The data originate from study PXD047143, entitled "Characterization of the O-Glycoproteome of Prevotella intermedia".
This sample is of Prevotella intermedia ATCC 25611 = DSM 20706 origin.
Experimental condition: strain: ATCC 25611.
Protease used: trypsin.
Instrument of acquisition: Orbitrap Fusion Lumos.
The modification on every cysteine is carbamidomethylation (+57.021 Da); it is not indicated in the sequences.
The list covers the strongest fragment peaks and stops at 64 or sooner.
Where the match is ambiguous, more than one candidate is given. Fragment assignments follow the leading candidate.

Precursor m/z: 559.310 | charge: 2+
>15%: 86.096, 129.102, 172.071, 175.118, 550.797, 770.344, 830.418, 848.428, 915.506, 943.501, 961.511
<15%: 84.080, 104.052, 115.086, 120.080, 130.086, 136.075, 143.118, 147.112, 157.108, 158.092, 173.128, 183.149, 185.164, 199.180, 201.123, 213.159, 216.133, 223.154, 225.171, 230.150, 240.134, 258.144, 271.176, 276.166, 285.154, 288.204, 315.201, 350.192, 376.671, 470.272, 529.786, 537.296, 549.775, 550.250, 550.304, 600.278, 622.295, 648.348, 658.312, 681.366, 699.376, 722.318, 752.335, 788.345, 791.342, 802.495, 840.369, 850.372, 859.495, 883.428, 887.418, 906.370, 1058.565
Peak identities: 86.096 is Imm-L/I; 104.052 is Imm-M; 157.108 is y1-H2O; 158.092 is y1-NH3; 175.118 is y1; 271.176 is y2-NH3; 288.204 is y2; 350.192 is b7++; 470.272 is b4; 550.304 is p-H2O++; 550.797 is p-NH3++; 648.348 is y6; 681.366 is b7-H2O; 699.376 is b7; 830.418 is b8; 848.428 is y8; 915.506 is a9; 943.501 is b9; 961.511 is y9
Match: RIAEGATMIR (0.99)
Share of listed intensity explained: 49%; Bond coverage: 6 of 9; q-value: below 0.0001; Taxon: Prevotella intermedia; Neutral mass: 1116.605 Da; Residues whose order the peaks leave open: A3-E4, G5-T7